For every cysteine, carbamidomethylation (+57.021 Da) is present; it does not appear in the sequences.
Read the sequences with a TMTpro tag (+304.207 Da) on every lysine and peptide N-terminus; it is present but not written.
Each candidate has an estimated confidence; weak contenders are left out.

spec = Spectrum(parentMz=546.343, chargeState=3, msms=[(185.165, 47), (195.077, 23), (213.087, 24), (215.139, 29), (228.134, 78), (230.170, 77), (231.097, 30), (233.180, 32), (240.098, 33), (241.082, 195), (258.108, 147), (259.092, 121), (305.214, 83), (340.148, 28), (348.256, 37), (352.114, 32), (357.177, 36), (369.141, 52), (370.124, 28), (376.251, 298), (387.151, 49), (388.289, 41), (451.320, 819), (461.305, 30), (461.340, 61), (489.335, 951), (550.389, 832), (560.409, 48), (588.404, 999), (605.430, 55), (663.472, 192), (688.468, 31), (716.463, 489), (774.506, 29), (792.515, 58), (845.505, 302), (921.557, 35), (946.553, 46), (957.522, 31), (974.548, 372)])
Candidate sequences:
#1 AIVQEEIVK | very strong
Mods: only the fixed ones
Calculated mass: 1636.0057 Da
Bonds covered: 8 of 8
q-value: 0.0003
Source protein: Titin (TTN, A0A9F5I8Y1)
Measured neutral mass: 1636.007 Da
Order not shown by the fragments: none
Interpreted peaks: 228.134 is internal-VQ, 231.097 is internal-EE-CO, 240.098 is internal-QE-H2O, 241.082 is internal-EE-H2O, 258.108 is internal-QE, 259.092 is internal-EE, 305.214 is tag ion, 348.256 is a1, 357.177 is internal-VQE, 369.141 is internal-QEE-H2O, 376.251 is b1, 387.151 is internal-QEE, 451.320 is y1, 461.340 is a2, 489.335 is b2, 550.389 is y2, 560.409 is a3, 588.404 is b3, 663.472 is y3, 688.468 is a4, 716.463 is b4, 774.506 is y4-H2O, 792.515 is y4, 845.505 is b5, 921.557 is y5, 946.553 is a6, 957.522 is b6-NH3, 974.548 is b6

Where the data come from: The sample was sourced from Python bivittatus. Sample details: material: heart ventricle tissue; mixed: pooled feeding timepoints (TMT multiplex). The digestion used trypsin. MS instrument: Q Exactive HF-X. Processing: isotope clusters collapsed and converted to charge 1; other peaks left as measured.